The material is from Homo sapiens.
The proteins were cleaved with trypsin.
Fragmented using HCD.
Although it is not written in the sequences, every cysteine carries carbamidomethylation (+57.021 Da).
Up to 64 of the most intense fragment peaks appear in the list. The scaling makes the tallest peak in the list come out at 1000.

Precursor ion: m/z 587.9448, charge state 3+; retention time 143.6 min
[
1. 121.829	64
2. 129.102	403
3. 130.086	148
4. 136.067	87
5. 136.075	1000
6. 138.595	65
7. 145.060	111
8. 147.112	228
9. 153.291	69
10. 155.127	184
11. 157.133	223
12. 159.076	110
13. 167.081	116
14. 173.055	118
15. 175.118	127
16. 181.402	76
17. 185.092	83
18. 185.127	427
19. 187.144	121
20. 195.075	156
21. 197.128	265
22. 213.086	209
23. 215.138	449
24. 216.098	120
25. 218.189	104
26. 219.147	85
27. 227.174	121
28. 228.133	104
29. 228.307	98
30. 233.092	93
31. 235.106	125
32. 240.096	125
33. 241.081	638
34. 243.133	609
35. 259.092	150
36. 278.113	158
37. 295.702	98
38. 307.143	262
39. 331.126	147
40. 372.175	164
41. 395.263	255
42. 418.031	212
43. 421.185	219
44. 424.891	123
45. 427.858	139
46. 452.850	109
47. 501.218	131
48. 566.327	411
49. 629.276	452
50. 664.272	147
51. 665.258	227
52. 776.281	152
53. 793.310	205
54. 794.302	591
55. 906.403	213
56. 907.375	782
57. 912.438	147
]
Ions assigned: y1 +K (147.112), y2 +C (307.143), y3 +N (421.185), y5 +DQ[Deamidated] (665.258), y6 +E (794.302), y7 +L (907.375), b2 +LE (243.133), b3 +E (372.175), b4 +E (501.218), b5 +Q (629.276), y1-18 (129.102), y1-17 (130.086), y6-18 (776.281), a2 (215.138)
Matches:
* LEEEQIILEDQ[Deamidated]NCK (fairly confident, 95%)
Modified residues: deamidation on Q11
Formula: C73H120N18O30S
Calculated monoisotopic mass: 1760.8138 Da
Intensity explained: 38%